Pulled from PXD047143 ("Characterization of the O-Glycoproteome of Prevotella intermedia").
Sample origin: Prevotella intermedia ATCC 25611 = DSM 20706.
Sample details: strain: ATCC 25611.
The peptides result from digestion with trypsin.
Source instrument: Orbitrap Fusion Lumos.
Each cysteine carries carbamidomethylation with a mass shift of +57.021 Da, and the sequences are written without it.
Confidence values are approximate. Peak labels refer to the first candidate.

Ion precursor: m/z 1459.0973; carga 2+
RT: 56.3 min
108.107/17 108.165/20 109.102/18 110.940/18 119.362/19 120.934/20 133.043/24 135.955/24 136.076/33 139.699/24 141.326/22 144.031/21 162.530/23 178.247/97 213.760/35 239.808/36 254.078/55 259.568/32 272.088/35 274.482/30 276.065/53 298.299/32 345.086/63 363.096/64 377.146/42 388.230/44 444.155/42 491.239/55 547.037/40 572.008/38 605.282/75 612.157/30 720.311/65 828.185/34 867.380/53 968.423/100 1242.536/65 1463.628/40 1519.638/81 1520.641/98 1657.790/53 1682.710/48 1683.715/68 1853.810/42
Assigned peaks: 388.230 = y3, 1463.628 = y11, 1520.641 = y12, 1683.715 = y13, 1853.810 = y15, 276.065 = b2, 363.096 = b3, 345.086 = b3-H2O, 444.155 = b4-H2O, 133.043 = imm C(cam), 136.076 = imm Y
Hits:
  DCSVEASGGSNGLYGGYW[Dioxidation]TFDNCNVR, probability 0.35